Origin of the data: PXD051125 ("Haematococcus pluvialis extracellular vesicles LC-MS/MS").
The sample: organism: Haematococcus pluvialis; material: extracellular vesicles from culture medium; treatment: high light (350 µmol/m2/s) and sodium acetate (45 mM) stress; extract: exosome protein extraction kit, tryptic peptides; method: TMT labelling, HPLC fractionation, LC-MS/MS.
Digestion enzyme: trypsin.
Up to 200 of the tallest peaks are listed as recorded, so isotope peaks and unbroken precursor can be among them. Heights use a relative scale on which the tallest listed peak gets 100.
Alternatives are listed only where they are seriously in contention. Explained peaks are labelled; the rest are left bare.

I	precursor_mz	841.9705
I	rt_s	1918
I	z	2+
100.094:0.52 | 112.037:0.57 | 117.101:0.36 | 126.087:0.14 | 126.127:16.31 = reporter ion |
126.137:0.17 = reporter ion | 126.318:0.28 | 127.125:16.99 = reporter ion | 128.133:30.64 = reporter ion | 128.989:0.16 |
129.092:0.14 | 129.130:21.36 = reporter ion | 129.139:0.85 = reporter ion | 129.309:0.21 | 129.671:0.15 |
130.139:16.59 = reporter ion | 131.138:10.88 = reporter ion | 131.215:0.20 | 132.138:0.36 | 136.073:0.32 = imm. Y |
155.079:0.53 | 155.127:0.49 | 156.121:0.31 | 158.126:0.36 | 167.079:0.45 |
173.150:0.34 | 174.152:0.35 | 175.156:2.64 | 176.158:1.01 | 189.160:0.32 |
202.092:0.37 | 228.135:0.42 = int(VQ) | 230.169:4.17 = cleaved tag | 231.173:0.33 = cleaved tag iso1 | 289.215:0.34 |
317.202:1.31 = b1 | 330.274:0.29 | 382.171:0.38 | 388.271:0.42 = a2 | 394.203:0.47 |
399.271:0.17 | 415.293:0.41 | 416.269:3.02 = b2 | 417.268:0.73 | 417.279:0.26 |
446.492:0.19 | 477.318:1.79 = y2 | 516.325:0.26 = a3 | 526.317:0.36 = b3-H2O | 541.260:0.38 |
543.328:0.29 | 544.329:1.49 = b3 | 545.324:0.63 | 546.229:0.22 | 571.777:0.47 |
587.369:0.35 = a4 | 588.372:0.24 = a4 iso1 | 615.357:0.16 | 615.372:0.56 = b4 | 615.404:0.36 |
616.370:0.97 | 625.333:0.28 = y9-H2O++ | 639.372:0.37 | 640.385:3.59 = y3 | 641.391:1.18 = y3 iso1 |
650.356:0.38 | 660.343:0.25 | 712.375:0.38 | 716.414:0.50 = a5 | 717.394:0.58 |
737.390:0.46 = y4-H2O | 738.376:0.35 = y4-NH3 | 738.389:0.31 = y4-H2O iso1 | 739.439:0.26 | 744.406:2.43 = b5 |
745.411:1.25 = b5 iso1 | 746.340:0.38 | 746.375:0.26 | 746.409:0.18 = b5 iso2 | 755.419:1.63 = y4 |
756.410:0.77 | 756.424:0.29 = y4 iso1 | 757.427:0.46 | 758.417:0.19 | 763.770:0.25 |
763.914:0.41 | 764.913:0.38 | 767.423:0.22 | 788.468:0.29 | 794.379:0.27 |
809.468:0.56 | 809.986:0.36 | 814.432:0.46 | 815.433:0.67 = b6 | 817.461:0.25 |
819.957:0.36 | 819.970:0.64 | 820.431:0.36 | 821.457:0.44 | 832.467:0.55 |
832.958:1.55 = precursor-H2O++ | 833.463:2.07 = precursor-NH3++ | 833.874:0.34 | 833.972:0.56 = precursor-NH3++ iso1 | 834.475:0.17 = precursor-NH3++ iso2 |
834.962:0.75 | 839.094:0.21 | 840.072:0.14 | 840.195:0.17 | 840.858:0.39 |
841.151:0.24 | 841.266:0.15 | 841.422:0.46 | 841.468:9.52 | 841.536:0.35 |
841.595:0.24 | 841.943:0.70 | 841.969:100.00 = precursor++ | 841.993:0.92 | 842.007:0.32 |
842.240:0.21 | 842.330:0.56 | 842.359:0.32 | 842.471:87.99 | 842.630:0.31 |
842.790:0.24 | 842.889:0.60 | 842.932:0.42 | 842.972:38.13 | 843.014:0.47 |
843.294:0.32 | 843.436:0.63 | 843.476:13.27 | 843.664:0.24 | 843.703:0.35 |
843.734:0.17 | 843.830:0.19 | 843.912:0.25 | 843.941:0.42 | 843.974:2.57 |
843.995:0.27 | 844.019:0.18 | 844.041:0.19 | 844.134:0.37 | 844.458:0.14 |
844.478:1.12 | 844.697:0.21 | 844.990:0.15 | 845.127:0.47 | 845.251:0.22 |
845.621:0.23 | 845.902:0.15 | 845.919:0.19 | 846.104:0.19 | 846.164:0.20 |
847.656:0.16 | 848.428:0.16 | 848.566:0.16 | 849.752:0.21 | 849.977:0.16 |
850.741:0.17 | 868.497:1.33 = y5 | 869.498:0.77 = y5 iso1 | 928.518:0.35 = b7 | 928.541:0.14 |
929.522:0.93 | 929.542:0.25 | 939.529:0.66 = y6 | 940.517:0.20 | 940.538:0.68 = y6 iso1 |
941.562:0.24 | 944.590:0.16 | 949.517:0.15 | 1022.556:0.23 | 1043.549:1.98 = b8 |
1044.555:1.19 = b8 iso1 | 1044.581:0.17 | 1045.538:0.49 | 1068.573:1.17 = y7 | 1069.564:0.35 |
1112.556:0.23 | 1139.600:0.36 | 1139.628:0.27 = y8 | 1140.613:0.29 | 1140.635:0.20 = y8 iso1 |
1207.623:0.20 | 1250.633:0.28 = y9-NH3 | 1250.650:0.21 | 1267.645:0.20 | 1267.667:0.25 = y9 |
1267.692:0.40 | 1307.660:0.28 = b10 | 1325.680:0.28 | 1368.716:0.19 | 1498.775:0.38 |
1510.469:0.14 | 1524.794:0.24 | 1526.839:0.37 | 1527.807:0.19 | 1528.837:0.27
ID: (tmt)-SVQAEAIDYTK(tmt) [0.99]
Modifications: a TMT 6/10/11-plex tag on the N-terminus and a TMT 6/10/11-plex tag on K11; Elemental formula: C69[13C]8H125N15[15N]2O24; Precursor mass error: -1.7 ppm; Share of listed intensity explained: 56%; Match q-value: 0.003; Protein: Sulfated glycoprotein 1 (HaLaN_16822, A0A699ZLW3); Residues: 14-24; Measured neutral mass: 1681.926 Da; Termini: one end was not made by the enzyme; Stretches of unproven order: none